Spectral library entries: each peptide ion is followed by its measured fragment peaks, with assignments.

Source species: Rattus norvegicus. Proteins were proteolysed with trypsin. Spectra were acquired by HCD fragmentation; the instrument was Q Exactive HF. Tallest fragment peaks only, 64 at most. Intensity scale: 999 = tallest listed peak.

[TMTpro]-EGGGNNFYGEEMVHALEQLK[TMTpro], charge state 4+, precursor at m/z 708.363
120.0811 | 999 <imm F>
136.0759 | 493 <imm Y>
159.0919 | 89
175.1191 | 175
183.1494 | 77
187.0714 | 95 <internal-GE>
197.1286 | 75
198.0762 | 204
209.1034 | 155 <internal-HA>
228.1346 | 62
230.1703 | 149
233.1803 | 72
234.1238 | 60
237.1344 | 64 <internal-VH>
243.1088 | 118
304.0224 | 116
305.2144 | 199 <tag ion>
314.1133 | 61
316.1139 | 99 <internal-GEE>
323.2249 | 88
329.1163 | 57
359.6938 | 69
371.1353 | 69
388.2878 | 91
408.6940 | 112
417.2069 | 117
418.2982 | 71
434.2573 | 323 <b1>
451.3200 | 785 <y1>
490.7419 | 152
491.2781 | 150 <b2>
502.7703 | 137
530.2897 | 105 <b3-H2O>
545.2646 | 69
548.3002 | 324 <b3>
559.2943 | 88
563.2766 | 61
564.4045 | 230 <y2>
571.8455 | 57 <y7++>
591.2699 | 83
605.3220 | 207 <b4>
631.3373 | 71
637.2767 | 97
649.3478 | 248
683.2820 | 62
692.4635 | 103 <y3>
706.3631 | 85
719.3647 | 294 <b5>
754.3187 | 69
762.4324 | 216
777.4008 | 76
778.4035 | 79
784.9267 | 59
821.5056 | 107 <y4>
833.4076 | 478 <b6>
841.4670 | 74
876.4755 | 85
905.4601 | 191
934.5896 | 140 <y5>
952.4812 | 59 <a7>
980.4764 | 99 <b7>
1004.5292 | 135
1005.5328 | 157
1005.6248 | 97 <y6>
Match confidence: secure, 99%

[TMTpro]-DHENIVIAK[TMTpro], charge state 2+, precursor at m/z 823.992
174.1535 | 51
175.1192 | 45
179.1701 | 57
228.1347 | 39 <internal-NI>
230.1704 | 322
232.1775 | 49
233.1805 | 182
244.0934 | 37 <internal-EN>
267.1089 | 104 <internal-HE>
304.0191 | 53
304.0299 | 232
305.2147 | 255 <tag ion>
322.2415 | 60
327.2030 | 48 <internal-NIV>
348.2568 | 54
357.1772 | 55 <internal-ENI>
363.1415 | 61 <internal-HEN-H2O>
381.1517 | 91 <internal-HEN>
388.2878 | 130
390.3030 | 38
400.2454 | 41
400.6965 | 196 <b4++>
418.2987 | 63
419.2382 | 45
420.2418 | 999 <b1>
443.2421 | 58
451.3204 | 538 <y1>
457.2388 | 44 <b5++>
466.2409 | 51
494.2365 | 140 <internal-HENI>
522.3578 | 553 <y2>
529.3065 | 178 <a2>
557.3008 | 349 <b2>
593.3048 | 111
609.2637 | 42
635.4421 | 415 <y3>
645.4266 | 47
658.3488 | 102 <a3>
661.4205 | 48
686.3439 | 391 <b3>
706.3887 | 45
729.3532 | 38
734.5101 | 305 <y4>
772.3916 | 110 <a4>
782.3766 | 37 <b4-H2O>
800.3867 | 849 <b4>
847.5939 | 49 <y5>
857.4213 | 48
885.4755 | 393 <a5>
895.4588 | 38 <b5-H2O>
913.4704 | 580 <b5>
961.6364 | 68 <y6>
984.5406 | 97 <a6>
994.5266 | 47 <b6-H2O>
1012.5400 | 480 <b6>
1097.6241 | 73 <a7>
1125.6245 | 228 <b7>
1125.6925 | 39
1196.6606 | 100 <b8>
1472.8208 | 48
1486.8353 | 39
1487.8365 | 47
1489.8464 | 64
1491.8512 | 73
Match confidence: secure, 99%

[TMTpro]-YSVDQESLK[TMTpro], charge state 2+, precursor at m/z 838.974
136.0760 | 76 <imm Y>
173.1501 | 66
174.1532 | 82
175.1192 | 131
179.1699 | 108
222.1576 | 74
230.1705 | 903
232.1773 | 131
233.1806 | 315
244.0932 | 102 <internal-DQ>
248.1940 | 57
290.0812 | 51
304.0197 | 82
304.0308 | 149
304.2307 | 68
305.2147 | 751 <tag ion>
323.2253 | 77
388.2881 | 181
403.1648 | 84
406.2629 | 119
434.2577 | 169
440.2833 | 469 <a1>
446.2729 | 97
451.3204 | 999 <y1>
468.2784 | 764 <b1>
527.3156 | 127 <a2>
537.3001 | 108 <b2-H2O>
555.3107 | 623 <b2>
562.3535 | 75
564.4051 | 237 <y2>
579.3789 | 148
594.2874 | 86
626.3838 | 133 <a3>
636.3687 | 95 <b3-H2O>
651.4370 | 382 <y3>
654.3789 | 245 <b3>
678.4487 | 150
695.3366 | 89
723.3316 | 378
769.4062 | 800 <b4>
780.4797 | 191 <y4>
786.4330 | 50
808.4211 | 91
836.4151 | 341
841.5111 | 53
869.4684 | 65 <a5>
891.5110 | 165 <y5-NH3>
897.4653 | 227 <b5>
908.5377 | 194 <y5>
971.4818 | 77
998.5128 | 103 <a6>
999.4784 | 270
1023.5647 | 96 <y6>
1026.5078 | 321 <b6>
1095.5292 | 141 <b7-H2O>
1098.5469 | 107
1113.5403 | 215 <b7>
1208.6101 | 57 <b8-H2O>
1209.6649 | 78 <y8>
1515.7943 | 69
1516.7917 | 105
1519.8109 | 125
1520.8121 | 133
1521.8181 | 138
Match confidence: secure, 99%